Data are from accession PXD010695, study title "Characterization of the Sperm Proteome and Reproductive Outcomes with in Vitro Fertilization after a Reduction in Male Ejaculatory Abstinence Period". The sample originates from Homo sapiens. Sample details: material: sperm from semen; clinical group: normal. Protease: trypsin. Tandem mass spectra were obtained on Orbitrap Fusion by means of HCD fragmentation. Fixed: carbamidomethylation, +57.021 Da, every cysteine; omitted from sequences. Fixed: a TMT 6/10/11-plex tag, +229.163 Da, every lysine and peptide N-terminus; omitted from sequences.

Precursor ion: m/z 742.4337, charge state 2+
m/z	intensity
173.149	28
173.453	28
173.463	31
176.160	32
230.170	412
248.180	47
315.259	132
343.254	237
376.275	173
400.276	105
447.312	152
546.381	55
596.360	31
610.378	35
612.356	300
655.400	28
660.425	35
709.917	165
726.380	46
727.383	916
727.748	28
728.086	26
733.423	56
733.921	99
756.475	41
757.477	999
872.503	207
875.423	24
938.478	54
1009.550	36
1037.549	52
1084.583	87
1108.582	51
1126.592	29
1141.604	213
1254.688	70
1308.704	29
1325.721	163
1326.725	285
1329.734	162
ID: LGPDDPNVAK, confident
Modified residues: only the fixed ones
Backbone bonds with an ion: 8 of 9
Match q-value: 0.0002
Annotated peaks: intact tag (230.170), a1 (315.259), b1 (343.254), y1 (376.275), b2 (400.276), y2 (447.312), y3 (546.381), b4 (612.356), y4 (660.425), b5 (727.383), prec-H2O++ (733.423), prec-NH3++ (733.921), y5 (757.477), y6 (872.503), b7 (938.478), a8 (1009.550), b8 (1037.549), y8 (1084.583), b9 (1108.582), y9 (1141.604)